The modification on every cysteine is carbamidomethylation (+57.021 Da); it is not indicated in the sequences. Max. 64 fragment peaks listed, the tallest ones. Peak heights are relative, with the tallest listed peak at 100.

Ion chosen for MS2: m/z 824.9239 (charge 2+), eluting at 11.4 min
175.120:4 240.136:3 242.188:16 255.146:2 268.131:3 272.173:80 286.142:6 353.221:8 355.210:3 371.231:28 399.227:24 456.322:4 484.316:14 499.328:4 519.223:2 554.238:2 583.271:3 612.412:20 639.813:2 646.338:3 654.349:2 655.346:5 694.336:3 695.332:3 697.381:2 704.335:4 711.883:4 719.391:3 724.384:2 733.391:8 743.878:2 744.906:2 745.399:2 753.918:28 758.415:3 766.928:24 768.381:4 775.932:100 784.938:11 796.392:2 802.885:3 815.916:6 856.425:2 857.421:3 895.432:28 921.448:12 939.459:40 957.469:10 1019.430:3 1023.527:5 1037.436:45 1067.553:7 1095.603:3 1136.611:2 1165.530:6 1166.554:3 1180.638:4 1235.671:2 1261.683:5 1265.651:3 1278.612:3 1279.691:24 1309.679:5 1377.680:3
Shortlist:
1. IKELKPEQETT(+79.97)PR [probable, 95%]
Chemical formula: C68H118N19O26P
Error: +6.0 ppm
Backbone bonds with an ion: 8 of 12
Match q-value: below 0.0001
Observed mass: 1647.833 Da
Order not shown by the fragments: P6-E9, T10-T11
Marked peaks: 175.120 -> y1 | 242.188 -> b2 | 255.146 -> y2-NH3 | 272.173 -> y2 | 353.221 -> b3-H2O | 355.210 -> y3-H3PO4 | 371.231 -> b3 | 456.322 -> a4 | 484.316 -> b4 | 499.328 -> internal KELK | 519.223 -> y8++ | 554.238 -> y4 | 583.271 -> y9++ | 612.412 -> b5 | 639.813 -> y10++ | 655.346 -> y11-H3PO4++ | 695.332 -> y11-H2O++ | 704.335 -> y11++ | 719.391 -> y12-H3PO4++ | 768.381 -> y12++ | 775.932 -> prec-H3PO4++ | 815.916 -> prec-H2O++ | 939.459 -> y8-H3PO4 | 1019.430 -> y8-H2O | 1037.436 -> y8 | 1067.553 -> y9-H3PO4 | 1095.603 -> b9 | 1165.530 -> y9 | 1180.638 -> y10-H3PO4 | 1278.612 -> y10 | 1279.691 -> b11-H3PO4 | 1309.679 -> y11-H3PO4 | 1377.680 -> b11

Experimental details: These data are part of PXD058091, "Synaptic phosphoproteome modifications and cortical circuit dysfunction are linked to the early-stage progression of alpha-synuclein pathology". Sample: Mus musculus. Conditions of this sample: strain: C57; material: sensorimotor cortex homogenate; treatment: alpha-synuclein preformed fibrils; time: 3 months post-injection; extract: phosphopeptide enrichment (PolyMAC). The proteins underwent trypsin digestion. Run on Orbitrap Fusion Lumos, fragmented with HCD.